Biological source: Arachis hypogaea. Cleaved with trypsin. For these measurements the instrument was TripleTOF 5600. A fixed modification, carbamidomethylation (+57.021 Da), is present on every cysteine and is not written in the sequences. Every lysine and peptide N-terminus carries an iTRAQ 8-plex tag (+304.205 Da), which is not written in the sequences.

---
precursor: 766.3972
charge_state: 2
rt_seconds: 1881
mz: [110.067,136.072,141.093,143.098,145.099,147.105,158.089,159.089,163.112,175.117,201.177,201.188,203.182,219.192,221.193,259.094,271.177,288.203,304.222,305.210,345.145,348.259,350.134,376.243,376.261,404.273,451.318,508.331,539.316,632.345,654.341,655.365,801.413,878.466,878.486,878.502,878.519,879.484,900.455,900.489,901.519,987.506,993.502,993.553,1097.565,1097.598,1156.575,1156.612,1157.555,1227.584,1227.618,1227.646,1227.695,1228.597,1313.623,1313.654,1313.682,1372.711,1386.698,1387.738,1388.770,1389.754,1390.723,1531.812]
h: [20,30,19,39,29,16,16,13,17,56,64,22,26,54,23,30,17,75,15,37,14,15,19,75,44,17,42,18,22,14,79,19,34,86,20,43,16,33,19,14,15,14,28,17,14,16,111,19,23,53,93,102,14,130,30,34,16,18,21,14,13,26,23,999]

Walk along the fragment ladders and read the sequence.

At charge 2+, a precursor m/z of 766.3972 gives a neutral mass of 1530.780 Da.

y series, reading in from the C-terminus, initial value water plus a proton (19.018):
y1 175.117: +156.099 = R
y2 288.203: +113.086 = L/I
y ion 632.345: +344.142 = an unassigned stretch
y ion 878.466: +246.121 = a gap that may be F + V, or M(+15.99) + V (this step gives no order)
y ion 993.502: +115.036 = D
y ion 1156.575: +163.073 = Y
Interval from the last y ion to the full peptide (MH+): 375.21 = A with the terminal +304.21

b series (read from the N-terminus; start 1.007, a proton):
b1 376.243: +375.236 = A with the terminal +304.21
b2 539.316: +163.073 = Y
b3 654.341: +115.025 = D
b4 801.413: +147.072 = F
b5 900.489: +99.076 = V
b6 987.506: +87.017 = S

b 987.506 plus y 288.203 differs from the neutral mass plus two protons by 257.09 = a gap that may be C(+57.02) + P, or E + Q (this step gives no order)

The steps fix AYDFVS[257.09 Da]LR, where a mass stands for residues that they leave open. L is written for L/I.

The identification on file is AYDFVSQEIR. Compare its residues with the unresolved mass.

257.09 = QE (calculated 257.101)
Total: 1530.799 Da calculated, 1530.780 Da from the precursor.

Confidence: 99%
Fragment assignments: 158.089 is y1-NH3, 175.117 is y1, 271.177 is y2-NH3, 288.203 is y2, 305.210 is intact tag, 348.259 is a1, 376.243 is b1, 539.316 is b2, 632.345 is y5, 654.341 is b3, 801.413 is b4, 878.466 is y7, 900.489 is b5, 987.506 is b6, 993.502 is y8, 1097.565 is b7-H2O, 1156.575 is y9, 1227.584 is b8-NH3, 1531.812 is precursor